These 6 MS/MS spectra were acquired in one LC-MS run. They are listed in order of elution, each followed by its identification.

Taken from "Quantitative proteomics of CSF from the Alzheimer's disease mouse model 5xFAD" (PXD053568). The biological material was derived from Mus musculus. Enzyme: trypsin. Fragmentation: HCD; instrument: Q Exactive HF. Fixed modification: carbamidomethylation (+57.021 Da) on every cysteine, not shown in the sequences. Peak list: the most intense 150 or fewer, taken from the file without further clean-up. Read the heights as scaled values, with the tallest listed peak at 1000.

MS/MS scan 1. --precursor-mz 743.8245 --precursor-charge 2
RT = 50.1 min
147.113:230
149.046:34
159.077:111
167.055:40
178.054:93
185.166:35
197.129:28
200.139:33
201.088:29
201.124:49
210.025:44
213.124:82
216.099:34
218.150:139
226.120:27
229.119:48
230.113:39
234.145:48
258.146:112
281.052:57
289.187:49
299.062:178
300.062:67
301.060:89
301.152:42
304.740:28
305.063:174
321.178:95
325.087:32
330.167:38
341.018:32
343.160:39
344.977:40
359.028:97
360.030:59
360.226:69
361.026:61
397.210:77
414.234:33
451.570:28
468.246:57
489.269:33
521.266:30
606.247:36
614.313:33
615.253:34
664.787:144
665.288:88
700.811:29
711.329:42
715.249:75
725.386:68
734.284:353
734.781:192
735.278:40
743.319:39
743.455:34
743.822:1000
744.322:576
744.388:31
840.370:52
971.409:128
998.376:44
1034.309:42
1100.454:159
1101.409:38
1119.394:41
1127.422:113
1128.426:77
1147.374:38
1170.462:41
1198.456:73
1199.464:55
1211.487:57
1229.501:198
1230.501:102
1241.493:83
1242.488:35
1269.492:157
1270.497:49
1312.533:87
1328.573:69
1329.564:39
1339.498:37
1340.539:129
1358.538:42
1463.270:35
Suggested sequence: SAVEEMEAEEAAAK with a sodium ion in place of a proton (+21.982 Da); the site is not settled (0.90)
Marked peaks:
147.113  y1
159.077  b2
200.139  y2-H2O
201.088  int(EA)
201.124  y2-NH3
218.150  y2
229.119  int(VE)
258.146  b3
289.187  y3
343.160  int(EAAA)
360.226  y4
489.269  y5
606.247  y11-H2O++
615.253  y11++
664.787  y12++
665.288  y12++ M+1
711.329  y7
743.822  parent++
744.322  parent++ M+1
840.370  y8
971.409  y9
998.376  b9
1100.454  y10
1127.422  b10
1128.426  b10 M+1
1170.462  a11
1198.456  b11
1199.464  b11 M+1
1211.487  y11-H2O
1229.501  y11
1230.501  y11 M+1
1241.493  a12
1242.488  a12 M+1
1269.492  b12
1270.497  b12 M+1
1312.533  a13
1328.573  y12
1340.539  b13

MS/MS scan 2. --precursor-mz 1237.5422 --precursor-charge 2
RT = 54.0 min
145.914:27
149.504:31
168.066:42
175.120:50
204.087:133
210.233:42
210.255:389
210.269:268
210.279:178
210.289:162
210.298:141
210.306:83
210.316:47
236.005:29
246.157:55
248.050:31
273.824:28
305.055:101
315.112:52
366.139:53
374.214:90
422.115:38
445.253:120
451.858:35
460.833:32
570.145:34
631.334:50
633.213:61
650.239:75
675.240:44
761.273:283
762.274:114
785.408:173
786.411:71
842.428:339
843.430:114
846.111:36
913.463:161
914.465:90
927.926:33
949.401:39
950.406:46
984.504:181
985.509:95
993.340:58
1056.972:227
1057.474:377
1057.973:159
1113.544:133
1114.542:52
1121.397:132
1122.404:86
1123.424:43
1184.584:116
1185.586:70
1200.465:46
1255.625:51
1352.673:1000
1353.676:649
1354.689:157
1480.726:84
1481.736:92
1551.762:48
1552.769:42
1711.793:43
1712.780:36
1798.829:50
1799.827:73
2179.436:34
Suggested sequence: SSGEPGCSCAQPAAEAAGPGWAQAR at M+1 (0.99)
Chemical formula: C100H153N33O37S2
Cleavages seen: 18 of 24
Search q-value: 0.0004
Stretches of unproven order: S1-E4, P5-C7, P19-G20
Marked peaks:
175.120  y1
246.157  y2
315.112  int(PGC)
374.214  y3
445.253  y4
631.334  y5
633.213  int(PGCSCA)
675.240  b7
785.408  y7
786.411  y7 M+1
842.428  y8
843.430  y8 M+1
913.463  y9
914.465  y9 M+1
984.504  y10
985.509  y10 M+1
993.340  b10
1056.972  y21++
1057.474  y21++ M+1
1057.973  y21++ M+2
1113.544  y11
1114.542  y11 M+1
1121.397  b11
1122.404  b11 M+1
1184.584  y12
1185.586  y12 M+1
1255.625  y13
1352.673  y14
1353.676  y14 M+1
1354.689  y14 M+2
1480.726  y15
1481.736  y15 M+1
1551.762  y16
1552.769  y16 M+1
1711.793  y17
1798.829  y18
1799.827  y18 M+1

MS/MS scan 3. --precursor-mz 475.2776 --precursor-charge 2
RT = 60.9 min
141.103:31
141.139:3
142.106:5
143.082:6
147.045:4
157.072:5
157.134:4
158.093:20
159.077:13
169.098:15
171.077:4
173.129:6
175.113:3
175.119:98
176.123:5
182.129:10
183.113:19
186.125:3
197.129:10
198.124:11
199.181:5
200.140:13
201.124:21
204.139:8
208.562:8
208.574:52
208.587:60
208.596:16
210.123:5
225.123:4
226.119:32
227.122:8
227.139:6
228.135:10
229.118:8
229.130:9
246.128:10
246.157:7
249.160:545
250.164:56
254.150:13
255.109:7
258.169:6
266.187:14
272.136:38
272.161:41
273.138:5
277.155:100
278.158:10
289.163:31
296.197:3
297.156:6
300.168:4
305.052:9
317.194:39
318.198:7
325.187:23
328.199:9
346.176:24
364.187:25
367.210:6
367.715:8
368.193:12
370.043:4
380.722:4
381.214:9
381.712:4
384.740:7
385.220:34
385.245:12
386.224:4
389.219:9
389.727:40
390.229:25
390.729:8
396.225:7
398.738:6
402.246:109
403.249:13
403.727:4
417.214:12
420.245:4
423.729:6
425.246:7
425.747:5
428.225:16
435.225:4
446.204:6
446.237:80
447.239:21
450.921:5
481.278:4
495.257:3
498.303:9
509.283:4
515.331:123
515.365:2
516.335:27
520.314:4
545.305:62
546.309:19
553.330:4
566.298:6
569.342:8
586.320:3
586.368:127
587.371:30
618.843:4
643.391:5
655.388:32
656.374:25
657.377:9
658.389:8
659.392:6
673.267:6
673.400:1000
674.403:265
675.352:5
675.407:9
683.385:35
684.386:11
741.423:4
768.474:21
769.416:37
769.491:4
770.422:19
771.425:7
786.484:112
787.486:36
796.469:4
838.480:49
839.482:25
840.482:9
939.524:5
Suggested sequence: YLSAILNR (0.99)
Chemical formula: C43H72N12O12
Cleavages seen: 7 of 7
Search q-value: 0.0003
Stretches of unproven order: none
Marked peaks:
158.093  y1-NH3
159.077  int(SA)
173.129  int(LS-CO)
175.119  y1
176.123  y1 M+1
183.113  int(LS-H2O)
200.140  int(LN-CO)
201.124  int(LS)
228.135  int(LN)
249.160  a2
250.164  a2 M+1
254.150  int(LSA-H2O)
258.169  y4++
272.136  y2-NH3
272.161  int(LSA)
273.138  y2-NH3 M+1
277.155  b2
278.158  b2 M+1
289.163  y2
328.199  y6-H2O++
346.176  b3-H2O
364.187  b3
384.740  y7-H2O++
385.220  y3-NH3
385.245  int(LSAI)
386.224  y3-NH3 M+1
402.246  y3
403.249  y3 M+1
417.214  b4-H2O
435.225  b4
498.303  y4-NH3
515.331  y4
516.335  y4 M+1
569.342  y5-NH3
586.368  y5
587.371  y5 M+1
655.388  y6-H2O
656.374  y6-NH3
657.377  y6-NH3 M+1
673.400  y6
674.403  y6 M+1
675.407  y6 M+2
768.474  y7-H2O
786.484  y7
787.486  y7 M+1

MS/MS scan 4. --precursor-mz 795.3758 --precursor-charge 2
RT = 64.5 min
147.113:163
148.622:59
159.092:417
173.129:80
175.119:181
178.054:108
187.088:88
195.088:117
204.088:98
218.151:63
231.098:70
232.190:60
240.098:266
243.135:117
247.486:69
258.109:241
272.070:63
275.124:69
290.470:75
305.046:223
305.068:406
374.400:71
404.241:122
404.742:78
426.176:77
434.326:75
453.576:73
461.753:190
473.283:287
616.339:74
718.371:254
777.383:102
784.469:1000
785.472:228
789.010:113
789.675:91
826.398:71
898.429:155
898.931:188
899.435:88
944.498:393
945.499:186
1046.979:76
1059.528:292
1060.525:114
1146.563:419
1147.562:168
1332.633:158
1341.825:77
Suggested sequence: EQWSN(+0.98)CPTIGQIR (0.99)
Chemical formula: C67H104N20O23S
Cleavages seen: 7 of 12
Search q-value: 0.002
Stretches of unproven order: E1-Q2, P7-I9, G10-I12
Marked peaks:
159.092  imm(W)
175.119  y1
240.098  b2-H2O
258.109  b2
426.176  b3-H2O
473.283  y4
784.469  y7
785.472  y7 M+1
944.498  y8
945.499  y8 M+1
1059.528  y9
1060.525  y9 M+1
1146.563  y10
1147.562  y10 M+1
1332.633  y11

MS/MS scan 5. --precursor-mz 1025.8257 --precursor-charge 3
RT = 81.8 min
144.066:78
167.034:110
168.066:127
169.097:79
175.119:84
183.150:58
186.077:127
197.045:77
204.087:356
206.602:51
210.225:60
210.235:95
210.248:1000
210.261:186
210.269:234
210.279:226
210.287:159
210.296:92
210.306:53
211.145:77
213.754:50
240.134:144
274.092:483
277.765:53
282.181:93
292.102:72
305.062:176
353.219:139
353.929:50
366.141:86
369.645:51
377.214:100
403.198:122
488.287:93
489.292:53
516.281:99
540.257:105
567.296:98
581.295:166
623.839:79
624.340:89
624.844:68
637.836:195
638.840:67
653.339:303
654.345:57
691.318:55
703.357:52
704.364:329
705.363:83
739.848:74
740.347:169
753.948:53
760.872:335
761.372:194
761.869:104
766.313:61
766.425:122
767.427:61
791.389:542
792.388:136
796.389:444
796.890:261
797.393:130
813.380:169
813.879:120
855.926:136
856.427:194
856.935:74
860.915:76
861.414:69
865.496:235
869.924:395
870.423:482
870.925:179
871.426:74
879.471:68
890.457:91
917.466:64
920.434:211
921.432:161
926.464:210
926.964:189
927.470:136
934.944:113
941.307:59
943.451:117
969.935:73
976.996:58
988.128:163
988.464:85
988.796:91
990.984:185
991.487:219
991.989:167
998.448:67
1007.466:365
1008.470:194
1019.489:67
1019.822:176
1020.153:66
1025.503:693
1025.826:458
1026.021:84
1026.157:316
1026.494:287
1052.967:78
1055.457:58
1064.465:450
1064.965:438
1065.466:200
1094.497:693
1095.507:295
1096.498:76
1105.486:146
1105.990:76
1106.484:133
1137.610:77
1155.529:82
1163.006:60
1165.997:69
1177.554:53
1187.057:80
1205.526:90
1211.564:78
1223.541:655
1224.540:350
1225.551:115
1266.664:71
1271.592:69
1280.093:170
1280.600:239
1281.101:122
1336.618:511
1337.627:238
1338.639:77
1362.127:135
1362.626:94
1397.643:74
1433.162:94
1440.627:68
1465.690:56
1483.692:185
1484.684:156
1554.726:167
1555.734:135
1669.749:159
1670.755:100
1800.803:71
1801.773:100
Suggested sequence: IPAAYHLVSQGHMDAFLESSESPTETTR at M+1 (0.99)
Chemical formula: C133H204N36O46S
Cleavages seen: 21 of 27
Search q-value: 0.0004
Stretches of unproven order: I1-P2, S9-G11, P23-E25
Marked peaks:
169.097  int(PA)
175.119  y1
183.150  a2
211.145  b2
240.134  int(PAA)
282.181  b3
353.219  b4
377.214  y3
403.198  int(PAAY)
488.287  a5
489.292  a5 M+1
516.281  b5
540.257  int(PAAYH)
637.836  b12++
653.339  b6
654.345  b6 M+1
703.357  b13++
704.364  y6
705.363  y6 M+1
760.872  b14++
761.372  b14++ M+1
761.869  b14++ M+2
766.425  b7
767.427  b7 M+1
791.389  y7
792.388  y7 M+1
796.389  b15++
796.890  b15++ M+1
797.393  b15++ M+2
860.915  b16-H2O++
861.414  b16-H2O++ M+1
865.496  b8
869.924  b16++
870.423  b16++ M+1
870.925  b16++ M+2
871.426  b16++ M+3
917.466  b17-H2O++
920.434  y8
921.432  y8 M+1
926.464  b17++
926.964  b17++ M+1
927.470  b17++ M+2
990.984  b18++
991.487  b18++ M+1
991.989  b18++ M+2
1007.466  y9
1008.470  y9 M+1
1019.489  parent-H2O+++
1019.822  parent-NH3+++
1020.153  parent-NH3+++ M+1
1052.967  y19-H2O++
1094.497  y10
1095.507  y10 M+1
1105.486  y20++
1105.990  y20++ M+1
1106.484  y20++ M+2
1137.610  b11
1205.526  y11-H2O
1211.564  y22++
1223.541  y11
1224.540  y11 M+1
1225.551  y11 M+2
1271.592  y23-NH3++
1280.093  y23++
1280.600  y23++ M+1
1281.101  y23++ M+2
1336.618  y12
1337.627  y12 M+1
1338.639  y12 M+2
1465.690  y13-H2O
1483.692  y13
1484.684  y13 M+1
1554.726  y14
1555.734  y14 M+1
1669.749  y15
1670.755  y15 M+1
1800.803  y16

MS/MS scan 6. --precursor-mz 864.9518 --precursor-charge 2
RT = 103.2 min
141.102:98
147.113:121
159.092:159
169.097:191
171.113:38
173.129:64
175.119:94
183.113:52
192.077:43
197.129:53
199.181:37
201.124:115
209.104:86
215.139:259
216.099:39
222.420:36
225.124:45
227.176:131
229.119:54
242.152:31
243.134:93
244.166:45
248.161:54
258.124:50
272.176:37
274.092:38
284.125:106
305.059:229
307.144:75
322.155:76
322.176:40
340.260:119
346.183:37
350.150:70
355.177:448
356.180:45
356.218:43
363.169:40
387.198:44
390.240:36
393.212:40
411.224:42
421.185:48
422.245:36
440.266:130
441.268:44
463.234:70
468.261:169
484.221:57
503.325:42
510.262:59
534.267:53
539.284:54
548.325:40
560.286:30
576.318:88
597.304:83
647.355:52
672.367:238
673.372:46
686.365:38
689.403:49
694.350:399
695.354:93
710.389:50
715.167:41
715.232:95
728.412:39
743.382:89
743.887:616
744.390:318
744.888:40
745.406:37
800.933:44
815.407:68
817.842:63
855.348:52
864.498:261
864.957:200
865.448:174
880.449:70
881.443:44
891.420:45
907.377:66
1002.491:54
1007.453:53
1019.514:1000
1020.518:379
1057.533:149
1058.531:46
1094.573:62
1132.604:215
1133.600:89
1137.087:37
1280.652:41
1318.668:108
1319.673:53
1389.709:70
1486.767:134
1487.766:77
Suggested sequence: EIPAWIPLDPAAANTK + a sodium ion in place of a proton (+21.982 Da) (site open) (0.90)
Marked peaks:
141.102  int(PA-CO)
147.113  y1
159.092  imm(W)
169.097  int(PA)
215.139  a2
216.099  int(NT)
225.124  b2-H2O
243.134  b2
248.161  y2
258.124  int(AW)
322.176  b3-H2O
355.177  int(PAW)
356.180  int(PAW) M+1
393.212  b4-H2O
411.224  b4
468.261  int(IPAW)
510.262  y10++
597.304  b5
672.367  y7
673.372  y7 M+1
710.389  b6
743.887  y14++
744.390  y14++ M+1
744.888  y14++ M+2
1002.491  y10-NH3
1019.514  y10
1020.518  y10 M+1
1057.533  b9
1058.531  b9 M+1
1132.604  y11
1133.600  y11 M+1
1318.668  y12
1319.673  y12 M+1
1389.709  y13
1486.767  y14
1487.766  y14 M+1